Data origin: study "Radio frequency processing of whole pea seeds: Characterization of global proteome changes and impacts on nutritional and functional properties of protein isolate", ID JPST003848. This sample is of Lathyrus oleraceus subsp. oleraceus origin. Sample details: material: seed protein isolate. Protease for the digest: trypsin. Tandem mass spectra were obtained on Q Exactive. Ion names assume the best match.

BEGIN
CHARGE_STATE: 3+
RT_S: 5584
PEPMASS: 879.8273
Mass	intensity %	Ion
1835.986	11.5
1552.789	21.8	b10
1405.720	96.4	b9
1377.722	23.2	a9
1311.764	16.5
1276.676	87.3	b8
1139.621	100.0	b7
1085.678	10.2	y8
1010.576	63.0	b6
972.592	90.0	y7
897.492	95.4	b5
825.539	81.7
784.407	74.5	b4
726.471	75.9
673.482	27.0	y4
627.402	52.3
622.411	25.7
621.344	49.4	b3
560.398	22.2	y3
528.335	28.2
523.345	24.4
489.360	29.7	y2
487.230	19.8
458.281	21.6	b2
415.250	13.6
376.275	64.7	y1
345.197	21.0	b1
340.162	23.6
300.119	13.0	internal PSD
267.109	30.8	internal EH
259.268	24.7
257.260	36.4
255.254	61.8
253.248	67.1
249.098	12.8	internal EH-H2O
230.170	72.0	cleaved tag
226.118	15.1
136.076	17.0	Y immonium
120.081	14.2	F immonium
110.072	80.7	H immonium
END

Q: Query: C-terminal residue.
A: K, lysine.

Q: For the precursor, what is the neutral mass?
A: Neutral mass: 2636.460 Da; formula: (m/z − 1.00728) × 3.

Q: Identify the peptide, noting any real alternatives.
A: [+229.1629]-DIYYLLEHEFLPSDLALK[+229.1629] (0.99)